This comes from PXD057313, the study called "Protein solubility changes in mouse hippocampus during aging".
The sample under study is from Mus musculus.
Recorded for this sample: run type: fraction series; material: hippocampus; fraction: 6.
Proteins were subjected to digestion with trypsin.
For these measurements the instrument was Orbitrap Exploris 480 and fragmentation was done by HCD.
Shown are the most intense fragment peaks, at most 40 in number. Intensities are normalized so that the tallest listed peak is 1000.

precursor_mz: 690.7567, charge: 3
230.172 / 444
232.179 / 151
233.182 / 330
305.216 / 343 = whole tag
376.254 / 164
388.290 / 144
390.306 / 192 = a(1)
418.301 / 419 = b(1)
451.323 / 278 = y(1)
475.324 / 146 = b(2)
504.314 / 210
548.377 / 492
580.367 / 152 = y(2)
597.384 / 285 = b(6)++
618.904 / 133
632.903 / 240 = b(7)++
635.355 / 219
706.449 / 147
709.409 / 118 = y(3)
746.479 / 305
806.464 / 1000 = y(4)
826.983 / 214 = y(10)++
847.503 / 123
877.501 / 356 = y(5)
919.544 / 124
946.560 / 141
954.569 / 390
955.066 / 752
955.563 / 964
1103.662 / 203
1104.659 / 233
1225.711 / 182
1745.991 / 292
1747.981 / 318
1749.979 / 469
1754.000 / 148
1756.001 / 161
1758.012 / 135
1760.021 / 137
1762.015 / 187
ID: [+304.2071]-IGQGTK[+304.2071]APEEK[+304.2071], confident, 99%
Modifications: a TMTpro tag on the N-terminus, a TMTpro tag on K6 and a TMTpro tag on K11
Elemental formula: C73[13C]21H159N17[15N]6O27
Precursor mass error: +8.7 ppm
Share of listed intensity explained: 33%
Stretches of unproven order: Q3-K6